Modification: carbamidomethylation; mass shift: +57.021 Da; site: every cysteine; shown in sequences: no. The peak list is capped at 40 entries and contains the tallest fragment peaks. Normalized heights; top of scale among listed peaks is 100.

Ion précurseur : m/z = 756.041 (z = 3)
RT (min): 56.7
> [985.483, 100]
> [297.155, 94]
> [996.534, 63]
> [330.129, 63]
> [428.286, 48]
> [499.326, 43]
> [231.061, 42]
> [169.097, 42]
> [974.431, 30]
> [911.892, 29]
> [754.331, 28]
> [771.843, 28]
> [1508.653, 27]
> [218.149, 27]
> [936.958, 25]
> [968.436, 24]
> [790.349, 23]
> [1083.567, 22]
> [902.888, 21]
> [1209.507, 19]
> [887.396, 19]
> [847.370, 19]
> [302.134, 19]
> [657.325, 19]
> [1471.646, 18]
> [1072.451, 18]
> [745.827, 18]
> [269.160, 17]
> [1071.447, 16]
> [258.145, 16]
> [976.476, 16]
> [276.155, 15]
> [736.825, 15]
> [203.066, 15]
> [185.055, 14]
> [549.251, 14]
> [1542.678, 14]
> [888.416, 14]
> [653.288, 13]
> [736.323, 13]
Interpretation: PAQPPNAGESPHSPGVEDAPIAK
Confidence: 90%
Modifications: none
Formula: C98H152N28O34
Calculated monoisotopic mass: 2265.1026 Da
Share of listed intensity explained: 48%
Bond coverage: 9 of 22
From protein: LIM domain and actin-binding protein 1 (Lima1, Q9ERG0)
Assignments:
* 169.097 = b2
* 218.149 = y2
* 269.160 = a3
* 297.155 = b3
* 428.286 = y4
* 499.326 = y5
* 657.325 = y20+++
* 936.958 = y19++
* 968.436 = b20++
* 976.476 = y20-H2O++
* 985.483 = y20++
* 996.534 = y10
* 1083.567 = y11

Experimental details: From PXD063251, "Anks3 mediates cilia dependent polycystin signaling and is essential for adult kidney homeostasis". Origin (species): Mus musculus. Proteolysis was carried out with trypsin. For these measurements the instrument was Q Exactive Plus.